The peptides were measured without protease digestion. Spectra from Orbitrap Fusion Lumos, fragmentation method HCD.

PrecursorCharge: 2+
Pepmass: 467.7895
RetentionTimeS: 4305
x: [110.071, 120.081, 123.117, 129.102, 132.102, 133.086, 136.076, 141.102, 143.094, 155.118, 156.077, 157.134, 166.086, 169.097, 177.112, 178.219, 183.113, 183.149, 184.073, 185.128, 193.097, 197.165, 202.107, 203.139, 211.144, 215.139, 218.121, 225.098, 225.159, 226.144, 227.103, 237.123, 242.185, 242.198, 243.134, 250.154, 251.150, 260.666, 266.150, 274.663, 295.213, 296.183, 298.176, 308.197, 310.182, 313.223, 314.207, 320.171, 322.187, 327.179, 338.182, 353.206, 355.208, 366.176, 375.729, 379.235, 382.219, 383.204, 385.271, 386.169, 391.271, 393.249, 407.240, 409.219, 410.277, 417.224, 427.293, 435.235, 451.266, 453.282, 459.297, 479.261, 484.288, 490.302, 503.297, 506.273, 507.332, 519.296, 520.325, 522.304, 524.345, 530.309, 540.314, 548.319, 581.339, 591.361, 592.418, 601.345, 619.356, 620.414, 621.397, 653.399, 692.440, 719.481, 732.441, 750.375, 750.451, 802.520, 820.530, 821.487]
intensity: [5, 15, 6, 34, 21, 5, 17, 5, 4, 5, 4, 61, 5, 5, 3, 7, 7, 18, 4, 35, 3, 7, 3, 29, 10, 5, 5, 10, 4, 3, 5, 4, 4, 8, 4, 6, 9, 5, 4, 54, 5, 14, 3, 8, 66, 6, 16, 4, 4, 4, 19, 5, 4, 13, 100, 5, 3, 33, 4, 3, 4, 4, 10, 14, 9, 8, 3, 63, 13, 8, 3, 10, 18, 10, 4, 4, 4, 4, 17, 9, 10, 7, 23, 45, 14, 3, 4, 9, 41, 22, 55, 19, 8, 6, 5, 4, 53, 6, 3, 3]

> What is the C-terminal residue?
L/I (leucine or isoleucine).

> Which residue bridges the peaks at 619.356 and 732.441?
Subtraction gives 113.085, which matches the residue mass of leucine or isoleucine (L/I) (113.084).

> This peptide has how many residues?
Number of residues: 9.

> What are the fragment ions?
132.102 -> y1 +L | 203.139 -> y2 +A | 453.282 -> y4 +HL | 540.314 -> y5 +S | 653.399 -> y6 +L | 750.451 -> y7 +P | 375.729 -> y7++ | 821.487 -> y8 +A | 185.128 -> b2 +LA | 619.356 -> b6 | 310.182 -> b6++ | 732.441 -> b7 +L | 522.304 -> y5-H2O | 601.345 -> b6-H2O | 157.134 -> a2 | 591.361 -> a6 | 298.176 -> int(PLS) | 320.171 -> int(LSH-H2O) | 322.187 -> int(HLA) | 338.182 -> int(LSH) | 409.219 -> int(SHLA) | 435.235 -> int(PLSH) | 451.266 -> int(LSHL) | 548.319 -> int(PLSHL) | 110.071 -> Imm-H

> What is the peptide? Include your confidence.
LAPLSHLAL
Estimated confidence: 0.99

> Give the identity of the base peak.
The ion observed at m/z 375.729 is y7++. It represents the last 7 residues (PLSHLAL), charge 2+.

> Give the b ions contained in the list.
b2, b6 and b7.

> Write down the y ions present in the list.
y1, y2, y4, y5, y6, y7 and y8.

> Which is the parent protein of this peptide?
Histidine ammonia-lyase (HAL, P42357), residues 257 to 265.